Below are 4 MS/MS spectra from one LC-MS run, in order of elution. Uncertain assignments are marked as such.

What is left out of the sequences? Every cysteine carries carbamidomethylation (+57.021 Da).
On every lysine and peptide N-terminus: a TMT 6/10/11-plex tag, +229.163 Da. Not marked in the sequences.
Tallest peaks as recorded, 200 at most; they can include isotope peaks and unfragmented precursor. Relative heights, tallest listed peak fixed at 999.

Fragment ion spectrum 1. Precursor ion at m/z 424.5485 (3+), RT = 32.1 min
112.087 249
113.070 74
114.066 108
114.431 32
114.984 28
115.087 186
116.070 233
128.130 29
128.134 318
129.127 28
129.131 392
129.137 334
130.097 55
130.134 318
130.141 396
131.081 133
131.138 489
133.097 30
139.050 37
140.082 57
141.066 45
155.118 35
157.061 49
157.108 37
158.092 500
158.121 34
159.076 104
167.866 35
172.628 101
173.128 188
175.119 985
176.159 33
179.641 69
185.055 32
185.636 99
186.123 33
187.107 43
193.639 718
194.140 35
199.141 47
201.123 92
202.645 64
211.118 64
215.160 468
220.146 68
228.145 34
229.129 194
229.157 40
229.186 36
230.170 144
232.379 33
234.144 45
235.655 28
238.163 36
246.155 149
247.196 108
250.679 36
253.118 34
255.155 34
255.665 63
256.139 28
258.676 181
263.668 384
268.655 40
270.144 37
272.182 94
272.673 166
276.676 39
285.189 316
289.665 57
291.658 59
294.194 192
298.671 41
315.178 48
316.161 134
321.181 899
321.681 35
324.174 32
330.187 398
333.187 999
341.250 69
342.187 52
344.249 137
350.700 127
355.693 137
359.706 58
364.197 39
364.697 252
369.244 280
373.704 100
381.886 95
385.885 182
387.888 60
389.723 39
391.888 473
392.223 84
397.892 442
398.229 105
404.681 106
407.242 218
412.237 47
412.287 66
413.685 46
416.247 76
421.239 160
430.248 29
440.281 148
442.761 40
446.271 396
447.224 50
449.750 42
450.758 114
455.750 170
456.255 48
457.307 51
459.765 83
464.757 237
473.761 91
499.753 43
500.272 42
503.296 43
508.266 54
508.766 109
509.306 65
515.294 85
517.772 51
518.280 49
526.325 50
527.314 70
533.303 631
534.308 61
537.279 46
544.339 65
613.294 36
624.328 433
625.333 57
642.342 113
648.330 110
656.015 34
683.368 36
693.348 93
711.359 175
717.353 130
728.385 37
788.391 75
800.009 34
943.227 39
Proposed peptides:
1. RAS[Phospho]DSLSAR (prob. 0.85)
2. RASDS[Phospho]LSAR (prob. 0.10)
The site of the modification is ambiguous.
Mods: phosphorylation on S3; Elemental formula: C45[13C]4H88N16[15N]O20P; Intensity explained: 57%; Backbone bonds with an ion: 8 of 8
Fragment assignments for the first candidate:
175.119 y1
246.155 y2
333.187 y3
446.271 y4
533.303 y5
648.330 y6
193.639 b1^2
457.307 b2
229.157 b2^2
413.685 b5^2
157.108 y1-H2O
158.092 y1-NH3
228.145 y2-H2O
229.129 y2-NH3
315.178 y3-H2O
316.161 y3-NH3
515.294 y5-H2O
717.353 y7-H3PO4
788.391 y8-H3PO4
440.281 b2-NH3
526.325 b3-H3PO4
263.668 b3-H3PO4^2
321.181 b4-H3PO4^2
728.385 b5-H3PO4
364.697 b5-H3PO4^2
404.681 b5-H2O^2
421.239 b6-H3PO4^2
464.757 b7-H3PO4^2
500.272 b8-H3PO4^2
391.888 precursor-H3PO4^3
131.081 internal SA-CO
141.066 internal SA-H2O
159.076 internal SA
173.128 internal SL-CO
201.123 internal SL
112.087 R-NH3 immonium
230.170 cleaved tag
128.130 reporter ion
128.134 reporter ion
129.127 reporter ion
129.131 reporter ion
129.137 reporter ion
130.134 reporter ion
130.141 reporter ion
131.138 reporter ion
194.140 b1^2 isotope
321.681 b4-H3PO4^2 isotope
392.223 precursor-H3PO4^3 isotope
534.308 y5 isotope

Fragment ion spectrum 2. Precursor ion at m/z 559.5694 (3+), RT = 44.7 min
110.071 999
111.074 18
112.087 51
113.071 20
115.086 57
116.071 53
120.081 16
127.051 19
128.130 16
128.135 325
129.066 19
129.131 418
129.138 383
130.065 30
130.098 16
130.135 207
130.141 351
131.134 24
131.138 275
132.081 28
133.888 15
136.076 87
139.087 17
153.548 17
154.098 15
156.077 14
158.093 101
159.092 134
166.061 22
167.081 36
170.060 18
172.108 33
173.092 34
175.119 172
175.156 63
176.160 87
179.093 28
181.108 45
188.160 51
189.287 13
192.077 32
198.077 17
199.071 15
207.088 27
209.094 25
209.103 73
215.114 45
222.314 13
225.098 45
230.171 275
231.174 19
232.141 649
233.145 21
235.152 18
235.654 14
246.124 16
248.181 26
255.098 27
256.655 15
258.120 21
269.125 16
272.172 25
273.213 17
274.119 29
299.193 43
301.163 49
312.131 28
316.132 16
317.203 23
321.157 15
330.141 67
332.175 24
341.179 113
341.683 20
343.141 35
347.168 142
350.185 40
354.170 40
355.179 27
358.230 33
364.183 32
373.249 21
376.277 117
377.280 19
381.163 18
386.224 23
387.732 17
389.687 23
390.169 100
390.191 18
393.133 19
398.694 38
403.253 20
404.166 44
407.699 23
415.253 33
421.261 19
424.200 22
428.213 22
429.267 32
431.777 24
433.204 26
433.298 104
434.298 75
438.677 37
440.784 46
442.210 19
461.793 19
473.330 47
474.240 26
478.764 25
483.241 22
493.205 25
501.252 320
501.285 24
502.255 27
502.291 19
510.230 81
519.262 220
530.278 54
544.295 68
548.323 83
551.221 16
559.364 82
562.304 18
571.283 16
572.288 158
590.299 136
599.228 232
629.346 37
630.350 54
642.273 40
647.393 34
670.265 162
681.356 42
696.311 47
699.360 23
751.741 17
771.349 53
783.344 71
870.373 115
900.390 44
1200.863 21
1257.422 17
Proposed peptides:
1. SSDAHSS[Phospho]WYN[Deamidated]GR (prob. 0.80)
Fragment assignments:
175.119 y1
232.141 y2
347.168 y3
510.230 y4
696.311 y5
317.203 b1
519.262 b3
590.299 b4
364.183 b5^2
407.699 b6^2
158.093 y1-NH3
215.114 y2-NH3
330.141 y3-NH3
493.205 y4-NH3
386.224 b2-H2O
501.252 b3-H2O
572.288 b4-H2O
355.179 b5-H2O^2
398.694 b6-H2O^2
442.210 b7-H3PO4^2
562.304 a4
181.108 internal AH-CO
207.088 internal HS-H2O
209.103 internal AH
225.098 internal HS
110.071 H immonium
112.087 R-NH3 immonium
136.076 Y immonium
159.092 W immonium
230.171 cleaved tag
128.130 reporter ion
128.135 reporter ion
129.131 reporter ion
129.138 reporter ion
130.135 reporter ion
130.141 reporter ion
131.134 reporter ion
131.138 reporter ion
111.074 H immonium isotope
231.174 cleaved tag isotope
233.145 y2 isotope
502.255 b3-H2O isotope

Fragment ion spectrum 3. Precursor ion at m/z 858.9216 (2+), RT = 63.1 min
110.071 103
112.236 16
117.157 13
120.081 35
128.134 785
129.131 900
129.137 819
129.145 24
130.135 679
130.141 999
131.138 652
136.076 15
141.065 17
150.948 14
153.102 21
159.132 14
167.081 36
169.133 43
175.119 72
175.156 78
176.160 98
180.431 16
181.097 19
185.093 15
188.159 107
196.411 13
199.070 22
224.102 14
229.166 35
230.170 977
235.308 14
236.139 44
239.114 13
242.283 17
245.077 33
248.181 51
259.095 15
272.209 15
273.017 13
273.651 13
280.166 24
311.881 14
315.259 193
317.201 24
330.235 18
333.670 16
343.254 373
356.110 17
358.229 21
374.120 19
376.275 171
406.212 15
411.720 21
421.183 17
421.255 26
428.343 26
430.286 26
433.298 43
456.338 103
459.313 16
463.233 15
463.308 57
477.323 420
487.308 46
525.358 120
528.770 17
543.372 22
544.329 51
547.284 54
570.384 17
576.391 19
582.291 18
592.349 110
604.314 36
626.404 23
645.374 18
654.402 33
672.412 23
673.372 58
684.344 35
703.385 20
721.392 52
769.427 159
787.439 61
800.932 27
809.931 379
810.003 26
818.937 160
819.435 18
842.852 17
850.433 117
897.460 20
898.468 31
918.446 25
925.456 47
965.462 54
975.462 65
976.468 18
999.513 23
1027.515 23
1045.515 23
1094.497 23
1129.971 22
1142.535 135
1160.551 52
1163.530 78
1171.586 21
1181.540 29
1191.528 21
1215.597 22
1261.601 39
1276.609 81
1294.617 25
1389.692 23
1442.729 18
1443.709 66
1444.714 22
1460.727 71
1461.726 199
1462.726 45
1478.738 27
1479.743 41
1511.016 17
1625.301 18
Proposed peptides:
1. LLS[Phospho]EDEEDTK (prob. 0.99)
Mods: phosphorylation on S3; Elemental formula: C64[13C]8H120N13[15N]2O30P; Intensity explained: 74%; Backbone bonds with an ion: 9 of 9
Fragment assignments:
376.275 y1
477.323 y2
592.349 y3
721.392 y4
850.433 y5
965.462 y6
1094.497 y7
343.254 b1
456.338 b2
459.313 y2-H2O
703.385 y4-H2O
1163.530 y8-H3PO4
1276.609 y9-H3PO4
525.358 b3-H3PO4
654.402 b4-H3PO4
769.427 b5-H3PO4
898.468 b6-H3PO4
1027.515 b7-H3PO4
1142.535 b8-H3PO4
315.259 a1
428.343 a2
809.931 precursor-H3PO4^2
245.077 internal ED
356.110 internal EDE-H2O
374.120 internal EDE
230.170 cleaved tag
128.134 reporter ion
129.131 reporter ion
129.137 reporter ion
129.145 reporter ion
130.135 reporter ion
130.141 reporter ion
131.138 reporter ion

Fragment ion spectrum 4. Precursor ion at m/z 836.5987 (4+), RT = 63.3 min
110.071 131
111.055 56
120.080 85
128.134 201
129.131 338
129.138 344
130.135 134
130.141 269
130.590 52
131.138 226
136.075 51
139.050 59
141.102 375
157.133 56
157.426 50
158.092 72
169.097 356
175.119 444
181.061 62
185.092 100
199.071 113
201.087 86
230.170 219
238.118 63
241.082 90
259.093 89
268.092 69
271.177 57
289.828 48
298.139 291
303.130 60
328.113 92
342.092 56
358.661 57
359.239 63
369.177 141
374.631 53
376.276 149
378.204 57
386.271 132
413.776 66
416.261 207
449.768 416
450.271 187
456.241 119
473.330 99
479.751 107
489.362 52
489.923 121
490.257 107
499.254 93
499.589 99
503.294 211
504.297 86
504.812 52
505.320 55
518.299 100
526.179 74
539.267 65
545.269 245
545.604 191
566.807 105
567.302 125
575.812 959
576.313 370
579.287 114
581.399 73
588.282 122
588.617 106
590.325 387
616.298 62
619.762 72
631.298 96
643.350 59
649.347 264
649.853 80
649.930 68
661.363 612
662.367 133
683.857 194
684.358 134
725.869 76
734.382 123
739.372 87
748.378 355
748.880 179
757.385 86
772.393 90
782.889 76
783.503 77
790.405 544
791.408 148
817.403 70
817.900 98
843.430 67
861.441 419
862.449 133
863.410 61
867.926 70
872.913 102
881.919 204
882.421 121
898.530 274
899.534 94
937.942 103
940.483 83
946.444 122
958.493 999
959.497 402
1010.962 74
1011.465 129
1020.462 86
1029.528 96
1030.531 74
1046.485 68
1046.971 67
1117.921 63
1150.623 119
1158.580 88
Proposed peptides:
1. RVIGQDHDFS[Phospho]ES[Phospho]S[Phospho]EEEAPAEASSGALR (prob. 0.98)
Mods: phosphorylation on S10, phosphorylation on S12 and phosphorylation on S13; Elemental formula: C126[13C]4H207N37[15N]O59P3; Intensity explained: 72%; Backbone bonds with an ion: 17 of 26
Fragment assignments:
175.119 y1
359.239 y3
416.261 y4
503.294 y5
590.325 y6
661.363 y7
790.405 y8
861.441 y9
958.493 y10
479.751 y10^2
1029.528 y11
1158.580 y12
386.271 b1
783.503 b5
898.530 b6
449.768 b6^2
518.299 b7^2
1150.623 b8
575.812 b8^2
649.347 b9^2
158.092 y1-NH3
271.177 y2-NH3
643.350 y7-H2O
772.393 y8-H2O
843.430 y9-H2O
940.483 y10-H2O
581.399 b3-NH3
566.807 b8-H2O^2
567.302 b8-NH3^2
683.857 b10-H3PO4^2
748.378 b11-H3PO4^2
141.102 internal AP-CO
169.097 internal AP
201.087 internal EA
241.082 internal EE-H2O
259.093 internal EE
298.139 internal EAP
303.130 internal ASSG
369.177 internal EAPA
110.071 H immonium
120.080 F immonium
230.170 cleaved tag
128.134 reporter ion
129.131 reporter ion
129.138 reporter ion
130.135 reporter ion
130.141 reporter ion
131.138 reporter ion
450.271 b6^2 isotope
504.297 y5 isotope
576.313 b8^2 isotope
649.853 b9^2 isotope
662.367 y7 isotope
684.358 b10-H3PO4^2 isotope
748.880 b11-H3PO4^2 isotope
791.408 y8 isotope
862.449 y9 isotope
899.534 b6 isotope
959.497 y10 isotope
1030.531 y11 isotope

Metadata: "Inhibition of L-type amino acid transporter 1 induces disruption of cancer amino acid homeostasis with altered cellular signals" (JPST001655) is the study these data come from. Derived from Homo sapiens. Sample conditions: material: biliary tract cancer cells; strain: KKU-100; time: 30 min; extract: Fe(III)-IMAC phosphopeptide enrichment. Protease for the digest: trypsin. The data come from Q Exactive.